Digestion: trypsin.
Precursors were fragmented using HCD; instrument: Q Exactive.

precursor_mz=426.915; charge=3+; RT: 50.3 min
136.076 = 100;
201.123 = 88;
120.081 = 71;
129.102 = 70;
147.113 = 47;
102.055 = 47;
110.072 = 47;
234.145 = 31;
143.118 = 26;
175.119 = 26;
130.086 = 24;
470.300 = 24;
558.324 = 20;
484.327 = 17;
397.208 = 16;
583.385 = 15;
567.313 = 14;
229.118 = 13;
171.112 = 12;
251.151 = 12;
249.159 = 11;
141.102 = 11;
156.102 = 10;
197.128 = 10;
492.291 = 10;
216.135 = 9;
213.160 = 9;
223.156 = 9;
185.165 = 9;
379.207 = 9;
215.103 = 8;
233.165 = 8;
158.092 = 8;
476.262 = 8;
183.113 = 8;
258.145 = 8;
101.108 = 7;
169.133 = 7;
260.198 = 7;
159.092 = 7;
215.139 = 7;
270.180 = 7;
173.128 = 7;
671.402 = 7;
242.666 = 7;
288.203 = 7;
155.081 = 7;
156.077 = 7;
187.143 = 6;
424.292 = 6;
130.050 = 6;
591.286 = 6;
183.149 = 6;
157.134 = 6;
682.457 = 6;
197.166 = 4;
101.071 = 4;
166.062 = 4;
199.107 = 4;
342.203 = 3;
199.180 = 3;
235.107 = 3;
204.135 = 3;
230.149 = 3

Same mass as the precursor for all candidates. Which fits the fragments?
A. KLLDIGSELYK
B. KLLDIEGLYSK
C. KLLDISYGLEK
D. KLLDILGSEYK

B (KLLDIEGLYSK).

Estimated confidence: 0.99
Explained peaks: 101.11: a1 | 102.06: imm. E | 129.10: y1-18 | 130.09: y1-17 | 136.08: imm. Y | 147.11: y1 | 169.13: b3-18(2+) | 199.11: y3(2+) | 216.14: y2-18 | 234.15: y2 | 342.20: int(LLD) | 397.21: y3 | 470.30: b4 | 567.31: y5 | 583.39: b5